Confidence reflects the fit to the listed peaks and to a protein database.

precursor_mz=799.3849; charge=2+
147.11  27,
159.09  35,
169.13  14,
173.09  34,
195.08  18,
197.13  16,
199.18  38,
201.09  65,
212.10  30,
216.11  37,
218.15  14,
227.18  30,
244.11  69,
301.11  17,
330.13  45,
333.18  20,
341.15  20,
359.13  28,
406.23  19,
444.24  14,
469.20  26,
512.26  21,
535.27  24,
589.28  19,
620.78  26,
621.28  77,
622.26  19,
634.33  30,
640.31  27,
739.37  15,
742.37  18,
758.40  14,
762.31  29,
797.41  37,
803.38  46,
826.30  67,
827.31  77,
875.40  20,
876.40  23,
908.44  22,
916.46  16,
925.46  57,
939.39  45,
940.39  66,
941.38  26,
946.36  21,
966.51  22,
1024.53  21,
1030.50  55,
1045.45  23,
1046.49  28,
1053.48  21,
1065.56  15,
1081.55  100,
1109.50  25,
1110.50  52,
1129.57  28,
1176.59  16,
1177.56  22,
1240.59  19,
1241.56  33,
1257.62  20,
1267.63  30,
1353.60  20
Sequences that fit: {"NPEQVNLYQFM(+15.99)AK": "very high, 99%"}
Intensity explained: 20%
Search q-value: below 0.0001
Protein: Methionine--tRNA ligase, cytoplasmic (MARS1, Q2T9L8)
Species: Bos taurus
Order not fixed by the main ion series: F10-M11
What each peak is: 147.11 [y(1)], 195.08 [b(2)-17], 212.10 [b(2)], 218.15 [y(2)], 341.15 [b(3)], 469.20 [b(4)], 512.26 [y(4)], 640.31 [y(5)], 739.37 [y(6)-64], 742.37 [y(12)^2+], 803.38 [y(6)], 916.46 [y(7)], 1030.50 [y(8)], 1129.57 [y(9)], 1240.59 [y(10)-17], 1257.62 [y(10)]
Likely interfering peptide: GWDQGLLGM(+15.99)C(+57.02)EGEK [z=2] - 244.11 [b(2)], 333.18 [y(3)], 359.13 [b(3)], 826.30 [y(7)], 939.39 [y(8)], 1109.50 [y(10)]

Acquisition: Taxon: Bos taurus. Conditions of this sample: material: testes parenchyma. The proteins underwent trypsin digestion. The fragmentation method was HCD, and the measurements were made on Q Exactive.